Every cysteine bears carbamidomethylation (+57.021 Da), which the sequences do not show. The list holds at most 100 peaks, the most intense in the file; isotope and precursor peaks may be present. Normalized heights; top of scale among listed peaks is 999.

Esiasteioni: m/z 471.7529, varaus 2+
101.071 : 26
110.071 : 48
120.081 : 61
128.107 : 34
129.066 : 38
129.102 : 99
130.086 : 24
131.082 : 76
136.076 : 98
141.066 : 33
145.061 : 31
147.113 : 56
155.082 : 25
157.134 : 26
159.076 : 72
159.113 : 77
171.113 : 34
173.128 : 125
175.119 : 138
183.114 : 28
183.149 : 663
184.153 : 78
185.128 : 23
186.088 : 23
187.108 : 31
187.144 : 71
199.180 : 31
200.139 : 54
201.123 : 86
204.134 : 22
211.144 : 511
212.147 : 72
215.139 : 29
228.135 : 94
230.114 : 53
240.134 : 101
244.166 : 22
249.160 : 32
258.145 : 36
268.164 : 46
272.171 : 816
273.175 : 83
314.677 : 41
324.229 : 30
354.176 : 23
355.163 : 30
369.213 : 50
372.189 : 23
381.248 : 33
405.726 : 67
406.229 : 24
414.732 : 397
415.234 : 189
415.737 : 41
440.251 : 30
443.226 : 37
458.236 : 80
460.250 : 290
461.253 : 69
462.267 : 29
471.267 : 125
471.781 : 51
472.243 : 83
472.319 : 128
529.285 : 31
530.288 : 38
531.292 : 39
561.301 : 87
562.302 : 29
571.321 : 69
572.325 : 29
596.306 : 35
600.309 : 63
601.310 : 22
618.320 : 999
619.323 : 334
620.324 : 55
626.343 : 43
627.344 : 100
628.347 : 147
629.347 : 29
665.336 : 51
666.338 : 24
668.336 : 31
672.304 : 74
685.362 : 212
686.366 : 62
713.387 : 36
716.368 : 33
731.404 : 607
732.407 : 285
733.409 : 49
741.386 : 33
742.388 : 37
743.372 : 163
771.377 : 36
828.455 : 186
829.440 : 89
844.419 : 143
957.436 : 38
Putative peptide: GSINLADPR
Est. probability: 99%
Competing matches: none in contention
Matched intensity: 17%
Bond coverage: 6 of 8
Taxon: Rhizobium johnstonii
Precursor neutral mass: 941.491 Da
Residues whose order the peaks leave open: G1-S2, A6-D7
Peak assignments:
  175.119 y1 +R
  272.171 y2 +P
  458.236 y4 +AD
  571.321 y5 +L
  685.362 y6 +N
  145.061 b2 +GS
  258.145 b3 +I
  372.189 b4 +N
  668.336 y6-NH3
  240.134 b3-H2O
  354.176 b4-H2O
  355.163 b4-NH3
  273.175 y2+i
  572.325 y5+i
  686.366 y6+i
Probably mixed in: LPIGTPTSR/2 at m/z 471.27, with b2 211.144, b3 324.229, b4 381.248, y4 460.250, y5 561.301, y6 618.320, y7 731.404, y8 828.455

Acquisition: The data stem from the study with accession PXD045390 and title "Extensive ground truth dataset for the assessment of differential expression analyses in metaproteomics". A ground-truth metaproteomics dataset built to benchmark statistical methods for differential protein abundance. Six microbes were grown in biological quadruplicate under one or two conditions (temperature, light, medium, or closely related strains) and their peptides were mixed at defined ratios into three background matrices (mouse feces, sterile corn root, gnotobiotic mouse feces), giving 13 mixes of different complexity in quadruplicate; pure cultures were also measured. Digestion protease: trypsin. Instrument: Orbitrap Exploris 480 (fragmentation by HCD).